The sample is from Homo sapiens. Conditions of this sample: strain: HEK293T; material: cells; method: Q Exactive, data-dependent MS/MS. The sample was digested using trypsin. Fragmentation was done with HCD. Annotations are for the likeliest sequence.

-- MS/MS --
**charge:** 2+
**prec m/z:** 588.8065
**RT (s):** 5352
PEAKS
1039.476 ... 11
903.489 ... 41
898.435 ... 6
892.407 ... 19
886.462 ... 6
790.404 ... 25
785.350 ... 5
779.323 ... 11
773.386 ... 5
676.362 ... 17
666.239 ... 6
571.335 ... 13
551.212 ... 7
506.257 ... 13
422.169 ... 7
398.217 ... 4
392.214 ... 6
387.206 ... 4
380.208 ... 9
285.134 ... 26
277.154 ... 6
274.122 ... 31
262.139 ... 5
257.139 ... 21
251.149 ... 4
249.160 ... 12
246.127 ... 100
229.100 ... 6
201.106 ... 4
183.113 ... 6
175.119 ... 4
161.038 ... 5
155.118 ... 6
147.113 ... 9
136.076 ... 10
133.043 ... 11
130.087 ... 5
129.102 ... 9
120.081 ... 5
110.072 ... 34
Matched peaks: 147.113 y1 +K, 392.214 y4 +SSA, 506.257 y5 +N, 676.362 y7 +GI, 790.404 y8 +N, 903.489 y9 +L, 274.122 b2 +C[Carbamidomethyl]I, 387.206 b3 +L, 129.102 y1-H2O, 130.087 y1-NH3, 886.462 y9-NH3, 133.043 a1, 246.127 a2
Plausible peptides:
- C[Carbamidomethyl]ILNGINSSAK	very strong, 99%
Modifications: carbamidomethylation on C1; From protein: N-acetyltransferase ESCO1 (ESCO1, Q5FWF5); Location: 376-386